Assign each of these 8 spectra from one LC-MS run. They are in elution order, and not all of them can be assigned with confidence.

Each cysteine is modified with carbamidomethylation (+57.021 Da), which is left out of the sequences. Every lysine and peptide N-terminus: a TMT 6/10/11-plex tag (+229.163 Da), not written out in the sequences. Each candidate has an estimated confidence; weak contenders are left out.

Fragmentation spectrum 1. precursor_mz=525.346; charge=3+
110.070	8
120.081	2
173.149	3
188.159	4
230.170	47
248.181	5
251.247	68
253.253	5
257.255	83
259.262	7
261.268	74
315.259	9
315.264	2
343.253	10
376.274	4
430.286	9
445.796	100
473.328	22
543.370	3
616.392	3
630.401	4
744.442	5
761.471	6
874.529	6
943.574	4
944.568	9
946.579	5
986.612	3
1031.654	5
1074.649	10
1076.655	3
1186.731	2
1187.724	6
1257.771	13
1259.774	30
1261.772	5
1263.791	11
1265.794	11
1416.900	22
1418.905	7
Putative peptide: LSLSGGKPK, good
Modifications: only the fixed ones
Chemical formula: C63[13C]12H131N14[15N]3O18
Calculated mass: 1573.0172 Da
Cleavages seen: 7 of 8
Precursor neutral mass: 1573.016 Da
Annotated peaks: 230.170 is whole tag, 315.259 is a1, 343.253 is b1, 376.274 is y1, 430.286 is b2, 473.328 is y2, 543.370 is b3, 616.392 is y8^2, 630.401 is b4, 744.442 is b6, 1031.654 is y6

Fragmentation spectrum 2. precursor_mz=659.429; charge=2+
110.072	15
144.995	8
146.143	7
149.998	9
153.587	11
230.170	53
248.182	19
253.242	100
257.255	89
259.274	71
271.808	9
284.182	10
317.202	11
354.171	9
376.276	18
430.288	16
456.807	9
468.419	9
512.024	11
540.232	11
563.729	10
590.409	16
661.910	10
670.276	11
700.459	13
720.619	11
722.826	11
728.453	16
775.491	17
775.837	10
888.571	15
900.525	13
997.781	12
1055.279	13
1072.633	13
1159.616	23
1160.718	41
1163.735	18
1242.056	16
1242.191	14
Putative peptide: SLIGQTLK, firm
Modifications: only the fixed ones
Chemical formula: C54[13C]8H110N12[15N]2O16
Calculated mass: 1316.8433 Da
Cleavages seen: 5 of 7
Precursor neutral mass: 1316.843 Da
Annotated peaks: 230.170 is whole tag, 317.202 is b1, 376.276 is y1, 430.288 is b2, 590.409 is y3, 700.459 is y4-H2O, 728.453 is b5, 775.491 is y5, 888.571 is y6

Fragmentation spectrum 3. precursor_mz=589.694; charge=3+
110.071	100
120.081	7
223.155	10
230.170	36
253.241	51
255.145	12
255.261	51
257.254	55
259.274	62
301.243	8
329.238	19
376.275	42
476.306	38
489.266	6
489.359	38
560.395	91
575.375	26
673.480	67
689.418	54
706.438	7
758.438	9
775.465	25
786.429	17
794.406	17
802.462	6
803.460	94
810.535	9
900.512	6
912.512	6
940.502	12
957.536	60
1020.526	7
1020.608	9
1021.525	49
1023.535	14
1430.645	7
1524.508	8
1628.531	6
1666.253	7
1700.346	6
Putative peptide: VFVNNPGHLAIK, firm
Modifications: only the fixed ones
Chemical formula: C77[13C]8H137N19[15N]2O19
Calculated mass: 1766.0609 Da
Cleavages seen: 11 of 11
Precursor neutral mass: 1766.060 Da
Annotated peaks: 110.071 is H immonium, 120.081 is F immonium, 230.170 is whole tag, 301.243 is a1, 329.238 is b1, 376.275 is y1, 476.306 is b2, 489.359 is y2, 560.395 is y3, 575.375 is b3, 673.480 is y4, 689.418 is b4, 775.465 is a5, 786.429 is b5-NH3, 803.460 is b5, 810.535 is y5, 900.512 is b6, 940.502 is b7-NH3, 957.536 is b7

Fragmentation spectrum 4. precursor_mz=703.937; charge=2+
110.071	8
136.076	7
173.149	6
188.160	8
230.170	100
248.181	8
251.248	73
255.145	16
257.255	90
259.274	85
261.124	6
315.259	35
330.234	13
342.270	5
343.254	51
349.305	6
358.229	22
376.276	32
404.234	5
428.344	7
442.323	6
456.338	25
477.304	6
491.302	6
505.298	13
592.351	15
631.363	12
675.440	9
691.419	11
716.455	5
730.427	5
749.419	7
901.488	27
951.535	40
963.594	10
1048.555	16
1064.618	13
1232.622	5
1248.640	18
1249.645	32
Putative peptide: ILPYVTDK, firm
Modifications: only the fixed ones
Chemical formula: C61[13C]8H113N11[15N]2O17
Calculated mass: 1405.8586 Da
Cleavages seen: 6 of 7
Precursor neutral mass: 1405.859 Da
Annotated peaks: 136.076 is Y immonium, 230.170 is whole tag, 315.259 is a1, 343.254 is b1, 376.276 is y1, 428.344 is a2, 456.338 is b2, 491.302 is y2, 592.351 is y3, 691.419 is y4, 716.455 is b4, 951.535 is y6, 1064.618 is y7

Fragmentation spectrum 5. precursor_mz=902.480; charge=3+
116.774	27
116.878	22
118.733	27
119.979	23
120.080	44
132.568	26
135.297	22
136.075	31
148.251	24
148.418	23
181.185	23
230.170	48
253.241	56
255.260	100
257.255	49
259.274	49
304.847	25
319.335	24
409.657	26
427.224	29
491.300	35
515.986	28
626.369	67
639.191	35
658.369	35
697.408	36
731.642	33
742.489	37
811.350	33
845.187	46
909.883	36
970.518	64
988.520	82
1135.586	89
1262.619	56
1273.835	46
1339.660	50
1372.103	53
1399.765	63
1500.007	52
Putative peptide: LGGSNTQTFLPSISTM[+15.9949]QASYK, good
Modifications: oxidation on M16
Chemical formula: C113[13C]8H195N27[15N]2O38S
Calculated mass: 2704.4148 Da
Cleavages seen: 5 of 20
Precursor neutral mass: 2704.418 Da
Annotated peaks: 120.080 is F immonium, 136.075 is Y immonium, 230.170 is whole tag, 626.369 is y3, 658.369 is b5, 697.408 is y4, 970.518 is b8-H2O, 988.520 is b8, 1135.586 is b9

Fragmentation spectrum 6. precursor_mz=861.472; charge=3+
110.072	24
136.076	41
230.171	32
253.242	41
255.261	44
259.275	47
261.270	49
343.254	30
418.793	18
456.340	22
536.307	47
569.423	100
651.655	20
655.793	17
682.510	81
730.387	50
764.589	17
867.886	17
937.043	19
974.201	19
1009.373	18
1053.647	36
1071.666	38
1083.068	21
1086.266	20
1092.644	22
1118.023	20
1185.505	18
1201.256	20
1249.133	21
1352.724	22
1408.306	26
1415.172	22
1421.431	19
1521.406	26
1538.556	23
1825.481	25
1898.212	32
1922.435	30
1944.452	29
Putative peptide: LLLISNSTLYDGGYLGHCK, good
Modifications: only the fixed ones
Chemical formula: C111[13C]8H190N26[15N]2O33S
Calculated mass: 2581.3980 Da
Cleavages seen: 7 of 18
Precursor neutral mass: 2581.394 Da
Annotated peaks: 110.072 is H immonium, 136.076 is Y immonium, 230.171 is whole tag, 343.254 is b1, 456.340 is b2, 536.307 is y2, 569.423 is b3, 682.510 is b4, 730.387 is y4, 1053.647 is b8-H2O, 1071.666 is b8

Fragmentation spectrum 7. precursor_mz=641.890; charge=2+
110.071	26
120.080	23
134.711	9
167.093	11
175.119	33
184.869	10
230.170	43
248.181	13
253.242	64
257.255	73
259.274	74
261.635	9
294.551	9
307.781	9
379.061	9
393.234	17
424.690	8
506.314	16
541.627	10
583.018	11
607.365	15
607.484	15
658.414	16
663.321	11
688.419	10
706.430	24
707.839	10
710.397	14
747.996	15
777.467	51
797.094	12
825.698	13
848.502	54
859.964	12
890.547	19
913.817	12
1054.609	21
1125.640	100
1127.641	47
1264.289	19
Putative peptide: YLTVAAIFR, firm
Modifications: only the fixed ones
Chemical formula: C59[13C]4H100N13[15N]O14
Calculated mass: 1281.7648 Da
Cleavages seen: 7 of 8
Precursor neutral mass: 1281.765 Da
Annotated peaks: 120.080 is F immonium, 175.119 is y1, 230.170 is whole tag, 393.234 is b1, 506.314 is b2, 607.365 is b3, 688.419 is b4-H2O, 706.430 is b4, 777.467 is b5, 848.502 is b6, 890.547 is y8

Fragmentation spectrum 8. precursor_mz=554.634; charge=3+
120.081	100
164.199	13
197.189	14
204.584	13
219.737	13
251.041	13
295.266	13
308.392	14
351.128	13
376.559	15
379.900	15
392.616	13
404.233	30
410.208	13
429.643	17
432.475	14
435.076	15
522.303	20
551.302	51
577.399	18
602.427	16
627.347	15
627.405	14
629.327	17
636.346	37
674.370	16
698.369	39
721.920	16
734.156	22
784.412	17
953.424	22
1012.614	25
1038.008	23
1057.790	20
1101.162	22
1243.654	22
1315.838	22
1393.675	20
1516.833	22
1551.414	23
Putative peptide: SSFFNTLNSLFR, tentative or SSFFNTINSIFR, tentative
Mass alone cannot separate the I and L versions.
Precursor neutral mass: 1660.880 Da
Annotated peaks for the first candidate: 120.081 is F immonium, 404.233 is b2, 522.303 is y4, 551.302 is b3, 636.346 is y5, 698.369 is b4

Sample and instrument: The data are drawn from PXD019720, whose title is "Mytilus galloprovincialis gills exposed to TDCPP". Biological source: Mytilus galloprovincialis. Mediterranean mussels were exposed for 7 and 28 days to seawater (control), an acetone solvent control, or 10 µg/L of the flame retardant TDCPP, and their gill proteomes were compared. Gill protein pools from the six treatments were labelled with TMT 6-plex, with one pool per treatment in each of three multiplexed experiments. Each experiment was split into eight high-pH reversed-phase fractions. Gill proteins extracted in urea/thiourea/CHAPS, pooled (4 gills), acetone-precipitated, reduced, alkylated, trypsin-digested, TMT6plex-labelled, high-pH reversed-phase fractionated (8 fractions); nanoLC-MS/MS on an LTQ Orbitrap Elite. The digesting enzyme was trypsin. Measurements were performed with LTQ Orbitrap Elite as the instrument.